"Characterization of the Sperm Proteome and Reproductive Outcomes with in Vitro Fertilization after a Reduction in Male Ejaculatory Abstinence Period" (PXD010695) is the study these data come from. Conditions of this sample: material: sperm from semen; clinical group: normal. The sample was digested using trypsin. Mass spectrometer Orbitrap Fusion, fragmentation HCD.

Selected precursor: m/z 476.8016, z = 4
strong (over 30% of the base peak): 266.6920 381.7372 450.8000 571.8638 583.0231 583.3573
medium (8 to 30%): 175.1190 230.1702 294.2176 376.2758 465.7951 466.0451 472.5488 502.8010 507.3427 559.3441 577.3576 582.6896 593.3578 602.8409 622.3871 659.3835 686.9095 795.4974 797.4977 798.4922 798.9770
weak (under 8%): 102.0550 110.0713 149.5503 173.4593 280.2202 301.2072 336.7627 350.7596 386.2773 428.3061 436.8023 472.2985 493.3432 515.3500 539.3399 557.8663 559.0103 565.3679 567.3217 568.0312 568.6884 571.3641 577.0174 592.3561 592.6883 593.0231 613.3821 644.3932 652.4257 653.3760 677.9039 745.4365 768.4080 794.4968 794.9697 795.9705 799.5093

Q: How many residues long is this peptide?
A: Its length is 10 residues.

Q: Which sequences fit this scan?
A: [TMT6plex]-K[TMT6plex]IAELETEK[TMT6plex]R
Confidence: 99%

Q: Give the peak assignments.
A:
- y_1, 175.1190
- y_2^2, 266.6920
- y_4^2, 381.7372
- y_6^2, 502.8010
- y_7^2, 567.3217
- y_8^2, 602.8409
- y_9^2, 659.3835
- b_1^2, 294.2176
- b_2^2, 350.7596
- b_3^2, 386.2773
- b_4^2, 450.8000
- b_5^2, 507.3427
- b_6^2, 571.8638
- b_7^2, 622.3871
- b_8^2, 686.9095
- b_9^3, 577.3576
- y_2-NH3, 515.3500
- y_3-NH3, 644.3932
- y_4-NH3, 745.4365
- b_7-H2O^2, 613.3821
- b_8-H2O^2, 677.9039
- precursor-H2O^4, 472.2985
- precursor-NH3^4, 472.5488
- imm(E), 102.0550
- cleaved tag, 230.1702